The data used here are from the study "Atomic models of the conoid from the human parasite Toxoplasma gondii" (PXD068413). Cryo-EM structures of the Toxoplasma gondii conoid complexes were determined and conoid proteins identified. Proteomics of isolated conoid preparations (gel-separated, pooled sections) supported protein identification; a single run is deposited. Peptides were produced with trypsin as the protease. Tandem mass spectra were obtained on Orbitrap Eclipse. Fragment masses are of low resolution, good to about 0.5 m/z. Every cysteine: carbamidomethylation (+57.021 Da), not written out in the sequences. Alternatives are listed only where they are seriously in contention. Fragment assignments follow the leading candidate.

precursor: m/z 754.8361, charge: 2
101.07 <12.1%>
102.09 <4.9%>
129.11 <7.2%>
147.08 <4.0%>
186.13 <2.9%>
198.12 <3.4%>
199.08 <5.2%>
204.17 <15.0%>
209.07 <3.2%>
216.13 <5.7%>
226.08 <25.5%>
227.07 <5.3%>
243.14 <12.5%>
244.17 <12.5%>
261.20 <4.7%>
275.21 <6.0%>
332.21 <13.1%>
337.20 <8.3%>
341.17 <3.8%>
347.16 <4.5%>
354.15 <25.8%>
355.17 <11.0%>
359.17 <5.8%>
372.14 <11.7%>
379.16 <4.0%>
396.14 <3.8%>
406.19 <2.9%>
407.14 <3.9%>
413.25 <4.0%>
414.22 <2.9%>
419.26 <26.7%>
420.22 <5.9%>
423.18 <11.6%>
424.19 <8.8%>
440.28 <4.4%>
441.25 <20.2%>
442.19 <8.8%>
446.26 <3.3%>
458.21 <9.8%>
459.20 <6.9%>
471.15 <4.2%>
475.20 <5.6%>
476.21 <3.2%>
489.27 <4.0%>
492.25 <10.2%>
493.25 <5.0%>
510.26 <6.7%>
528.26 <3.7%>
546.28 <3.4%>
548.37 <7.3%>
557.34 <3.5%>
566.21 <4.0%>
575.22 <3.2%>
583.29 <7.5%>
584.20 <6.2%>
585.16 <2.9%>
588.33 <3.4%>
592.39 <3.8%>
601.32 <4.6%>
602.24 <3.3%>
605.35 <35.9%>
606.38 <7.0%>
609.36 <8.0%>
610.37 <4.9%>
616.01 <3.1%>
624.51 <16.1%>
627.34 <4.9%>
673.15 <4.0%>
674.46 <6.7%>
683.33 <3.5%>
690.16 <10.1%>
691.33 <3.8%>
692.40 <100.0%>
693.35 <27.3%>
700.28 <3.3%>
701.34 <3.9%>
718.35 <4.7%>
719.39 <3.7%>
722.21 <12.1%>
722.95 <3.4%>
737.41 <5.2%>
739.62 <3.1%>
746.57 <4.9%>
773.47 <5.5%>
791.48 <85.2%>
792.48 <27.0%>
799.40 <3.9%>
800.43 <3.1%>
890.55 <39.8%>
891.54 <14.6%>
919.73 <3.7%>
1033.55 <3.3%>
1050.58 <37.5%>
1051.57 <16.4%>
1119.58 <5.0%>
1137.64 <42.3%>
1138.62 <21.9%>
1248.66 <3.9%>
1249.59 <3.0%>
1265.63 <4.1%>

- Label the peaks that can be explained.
  204.17 -> y2 | 275.21 -> y3 | 332.21 -> y4 | 419.26 -> y5 | 548.37 -> y6 | 605.35 -> y7 | 692.40 -> y8 | 791.48 -> y9 | 890.55 -> y10 | 1050.58 -> y11 | 1137.64 -> y12 | 1265.63 -> y13 | 244.17 -> b2 | 372.14 -> b3 | 718.35 -> b6 | 588.33 -> y7-NH3 | 674.46 -> y8-H2O | 773.47 -> y9-H2O | 1033.55 -> y11-NH3 | 1119.58 -> y12-H2O | 1248.66 -> y13-NH3 | 624.51 -> y13-H2O^2+ | 226.08 -> b2-H2O | 354.15 -> b3-H2O | 441.25 -> b4-H2O | 601.32 -> b5-H2O | 700.28 -> b6-H2O | 701.34 -> b6-NH3 | 799.40 -> b7-H2O | 216.13 -> a2 | 420.22 -> y5 iso1 | 606.38 -> y7 iso1 | 693.35 -> y8 iso1 | 792.48 -> y9 iso1 | 891.54 -> y10 iso1 | 1051.57 -> y11 iso1 | 1138.62 -> y12 iso1 | 1249.59 -> y13-NH3 iso1

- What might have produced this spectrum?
  ENQSCVVSGESGAGK
Reliability: 99%